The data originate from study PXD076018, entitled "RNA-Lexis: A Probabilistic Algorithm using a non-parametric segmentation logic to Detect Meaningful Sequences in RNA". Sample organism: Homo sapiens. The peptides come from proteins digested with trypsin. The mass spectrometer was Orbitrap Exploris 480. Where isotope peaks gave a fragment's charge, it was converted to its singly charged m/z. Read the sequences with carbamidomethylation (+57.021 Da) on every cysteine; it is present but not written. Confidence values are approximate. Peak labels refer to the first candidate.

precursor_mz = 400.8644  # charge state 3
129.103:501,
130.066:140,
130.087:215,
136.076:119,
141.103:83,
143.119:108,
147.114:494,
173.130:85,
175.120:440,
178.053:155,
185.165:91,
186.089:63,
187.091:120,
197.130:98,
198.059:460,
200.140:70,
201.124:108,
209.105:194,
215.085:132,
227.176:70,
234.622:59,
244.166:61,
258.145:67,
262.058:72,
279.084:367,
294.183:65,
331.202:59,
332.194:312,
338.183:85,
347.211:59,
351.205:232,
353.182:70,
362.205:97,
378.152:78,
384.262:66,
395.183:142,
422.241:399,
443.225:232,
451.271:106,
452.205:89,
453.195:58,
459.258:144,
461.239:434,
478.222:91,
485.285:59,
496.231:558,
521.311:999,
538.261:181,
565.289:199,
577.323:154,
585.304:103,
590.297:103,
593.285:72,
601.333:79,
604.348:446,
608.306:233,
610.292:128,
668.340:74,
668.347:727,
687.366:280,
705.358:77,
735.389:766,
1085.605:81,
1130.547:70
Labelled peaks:
ion	m/z
b4	496.231
y1-H2O	129.103
y1	147.114
y4	461.239
y3	332.194
y5	608.306
y4-H2O	443.225
y1-NH3	130.087
a5	565.289
b2	209.105
b3	395.183
y5-H2O	590.297
b4-H2O	478.222
y6	705.358
b5	593.285
y6 2+	353.182
y2-NH3	258.145
Sequence: AHWTPFEGQK
Certainty: very high
Chemical formula: C56H77N15O15; Bonds covered: 7 of 9; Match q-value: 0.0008; Protein: Multifunctional protein CAD (CAD, P27708); Taxon: Homo sapiens; Residues the ladder does not order: A1-H2, G8-Q9